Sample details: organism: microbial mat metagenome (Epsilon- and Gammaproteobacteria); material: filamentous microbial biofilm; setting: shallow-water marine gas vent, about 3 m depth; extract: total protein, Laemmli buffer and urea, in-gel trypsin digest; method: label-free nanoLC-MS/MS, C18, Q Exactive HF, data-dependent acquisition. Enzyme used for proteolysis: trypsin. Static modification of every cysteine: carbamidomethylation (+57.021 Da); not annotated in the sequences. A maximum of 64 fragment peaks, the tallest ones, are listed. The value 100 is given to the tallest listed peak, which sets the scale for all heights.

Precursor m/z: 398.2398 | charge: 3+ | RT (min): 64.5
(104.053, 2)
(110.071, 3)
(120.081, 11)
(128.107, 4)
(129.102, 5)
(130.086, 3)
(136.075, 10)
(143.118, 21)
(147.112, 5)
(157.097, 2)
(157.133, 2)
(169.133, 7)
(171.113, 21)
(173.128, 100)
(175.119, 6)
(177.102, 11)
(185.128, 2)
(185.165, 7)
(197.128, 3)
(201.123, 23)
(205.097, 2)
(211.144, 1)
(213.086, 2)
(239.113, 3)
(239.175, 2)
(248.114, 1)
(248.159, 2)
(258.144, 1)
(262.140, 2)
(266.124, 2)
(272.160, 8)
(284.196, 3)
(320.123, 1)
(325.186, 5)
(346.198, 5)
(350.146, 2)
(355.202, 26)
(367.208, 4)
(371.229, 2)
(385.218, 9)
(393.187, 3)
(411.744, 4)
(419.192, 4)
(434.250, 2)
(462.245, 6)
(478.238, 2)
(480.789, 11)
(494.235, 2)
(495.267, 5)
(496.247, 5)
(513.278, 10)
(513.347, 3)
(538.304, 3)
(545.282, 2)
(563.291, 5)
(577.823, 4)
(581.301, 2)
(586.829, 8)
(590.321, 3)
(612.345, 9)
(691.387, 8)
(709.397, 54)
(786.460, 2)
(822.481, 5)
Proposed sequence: LGSPAVSPLPVR
Est. probability: 80%
Other contenders: nothing close
Observed mass: 1191.698 Da
Assignments:
* 709.397 = b(8)
* 355.202 = b(4)
* 171.113 = b(2)
* 143.118 = a(2)
* 612.345 = b(7)
* 691.387 = b(8)-H2O
* 175.119 = y(1)
* 822.481 = b(9)
* 258.144 = b(3)